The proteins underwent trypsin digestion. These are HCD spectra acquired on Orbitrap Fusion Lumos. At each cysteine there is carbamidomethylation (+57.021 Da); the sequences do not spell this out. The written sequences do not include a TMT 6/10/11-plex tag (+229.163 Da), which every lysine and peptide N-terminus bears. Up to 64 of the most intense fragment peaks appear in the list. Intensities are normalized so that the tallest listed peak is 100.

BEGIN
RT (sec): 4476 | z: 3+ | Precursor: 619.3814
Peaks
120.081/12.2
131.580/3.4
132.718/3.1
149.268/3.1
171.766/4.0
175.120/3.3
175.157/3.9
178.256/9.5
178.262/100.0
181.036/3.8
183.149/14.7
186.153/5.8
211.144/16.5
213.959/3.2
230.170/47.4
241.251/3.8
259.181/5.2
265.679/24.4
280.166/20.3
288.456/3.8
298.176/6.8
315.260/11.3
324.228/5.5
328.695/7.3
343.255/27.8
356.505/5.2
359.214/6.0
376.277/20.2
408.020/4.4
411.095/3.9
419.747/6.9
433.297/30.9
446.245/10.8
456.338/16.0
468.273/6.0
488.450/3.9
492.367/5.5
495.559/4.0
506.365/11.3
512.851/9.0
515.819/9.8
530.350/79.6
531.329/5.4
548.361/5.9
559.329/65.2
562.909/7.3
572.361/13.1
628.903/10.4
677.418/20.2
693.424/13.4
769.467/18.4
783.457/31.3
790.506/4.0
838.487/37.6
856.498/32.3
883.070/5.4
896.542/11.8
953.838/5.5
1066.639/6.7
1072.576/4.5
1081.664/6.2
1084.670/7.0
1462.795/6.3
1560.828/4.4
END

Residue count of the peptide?
Residue count: 13.

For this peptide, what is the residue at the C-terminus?
It is lysine (K).

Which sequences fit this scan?
ESLPLSPLLFPGK [almost certain]

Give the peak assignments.
120.081 -> imm(F), 183.149 -> internal-LP-CO, 211.144 -> internal-LP, 230.170 -> tag ion, 265.679 -> y3++, 280.166 -> internal-SLP-H2O, 298.176 -> internal-SLP, 324.228 -> internal-LPL, 359.214 -> b1+, 376.277 -> y1+, 433.297 -> y2+, 446.245 -> b2+, 530.350 -> y3+, 531.329 -> a3+, 559.329 -> b3+, 677.418 -> y4+, 769.467 -> b5+, 790.506 -> y5+, 838.487 -> b6-H2O+, 856.498 -> b6+, 1066.639 -> b8+

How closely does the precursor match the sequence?
Since the calculated m/z is 619.3814, the error works out to -0.1 ppm.

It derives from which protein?
NHL repeat-containing protein 2 (Nhlrc2, A0A8C2QI68), residues 216 to 228 (not unique: other genes encoding it, 1).

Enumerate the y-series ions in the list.
y1, y2, y3, y4 and y5.